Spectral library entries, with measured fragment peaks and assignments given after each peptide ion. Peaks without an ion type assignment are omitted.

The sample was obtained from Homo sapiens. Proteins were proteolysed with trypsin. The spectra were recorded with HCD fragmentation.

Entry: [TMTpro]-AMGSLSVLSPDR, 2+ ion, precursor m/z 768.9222
	112.087 0.11 R-NH3 immonium
	158.092 0.13 y1-NH3+
	175.119 1.00 y1+
	305.215 0.28 intact tag
	348.259 0.11 a1+
	370.172 0.19 y3-NH3+
	376.252 0.29 b1+
	387.199 0.09 y3+
	457.204 0.10 y4-NH3+
	474.230 0.10 y4+
	507.294 0.09 b2+
	651.346 0.11 b4+
	759.915 0.08 precursor-H2O++
	764.431 0.09 b5+
	833.457 0.12 b6-H2O+
	851.462 0.19 b6+
	932.522 0.12 b7-H2O+
	950.528 0.13 b7+
	1030.550 0.12 y10+
	1161.587 0.20 y11+
Confidence: very high